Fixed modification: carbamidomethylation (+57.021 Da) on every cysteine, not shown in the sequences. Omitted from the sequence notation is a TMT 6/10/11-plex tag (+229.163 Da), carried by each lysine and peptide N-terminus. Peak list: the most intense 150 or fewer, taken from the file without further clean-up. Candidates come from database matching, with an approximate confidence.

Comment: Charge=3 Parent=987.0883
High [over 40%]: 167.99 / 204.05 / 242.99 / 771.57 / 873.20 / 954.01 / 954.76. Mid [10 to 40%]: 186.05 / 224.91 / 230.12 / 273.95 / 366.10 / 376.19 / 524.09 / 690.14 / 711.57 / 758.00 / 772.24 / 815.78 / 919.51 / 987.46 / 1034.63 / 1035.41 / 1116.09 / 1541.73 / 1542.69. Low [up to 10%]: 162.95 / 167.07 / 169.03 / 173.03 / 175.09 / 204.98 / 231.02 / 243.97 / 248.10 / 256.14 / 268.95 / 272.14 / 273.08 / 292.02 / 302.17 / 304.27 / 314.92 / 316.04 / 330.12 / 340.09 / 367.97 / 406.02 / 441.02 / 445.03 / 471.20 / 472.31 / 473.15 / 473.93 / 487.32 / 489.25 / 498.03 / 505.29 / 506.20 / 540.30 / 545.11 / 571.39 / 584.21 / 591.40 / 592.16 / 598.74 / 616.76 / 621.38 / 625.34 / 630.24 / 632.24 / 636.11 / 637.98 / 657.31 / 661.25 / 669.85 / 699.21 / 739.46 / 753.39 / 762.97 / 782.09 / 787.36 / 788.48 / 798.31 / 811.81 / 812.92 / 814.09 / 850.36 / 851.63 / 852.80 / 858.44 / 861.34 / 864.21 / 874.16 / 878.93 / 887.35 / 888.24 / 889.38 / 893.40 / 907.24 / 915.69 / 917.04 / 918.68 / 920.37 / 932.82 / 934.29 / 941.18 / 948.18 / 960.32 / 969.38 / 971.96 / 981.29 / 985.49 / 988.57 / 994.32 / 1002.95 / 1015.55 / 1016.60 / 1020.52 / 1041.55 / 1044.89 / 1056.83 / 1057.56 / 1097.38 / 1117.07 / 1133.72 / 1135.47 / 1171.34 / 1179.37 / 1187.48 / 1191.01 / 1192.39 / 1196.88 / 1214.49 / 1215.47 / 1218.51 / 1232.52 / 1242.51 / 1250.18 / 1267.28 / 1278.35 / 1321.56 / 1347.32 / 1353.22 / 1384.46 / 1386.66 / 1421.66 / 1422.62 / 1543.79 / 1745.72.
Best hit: no confident match
Precursor neutral mass: 2958.243 Da

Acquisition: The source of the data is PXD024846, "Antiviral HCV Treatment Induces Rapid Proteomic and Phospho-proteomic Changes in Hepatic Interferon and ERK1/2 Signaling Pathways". Sample organism: Homo sapiens. Experimental condition: material: liver biopsy; clinical group: chronic hepatitis C virus infection; treatment: before and after direct-acting antiviral therapy mixed in TMT plex. The instrument in this experiment was Orbitrap Fusion. Fragment tolerance: 0.5 m/z.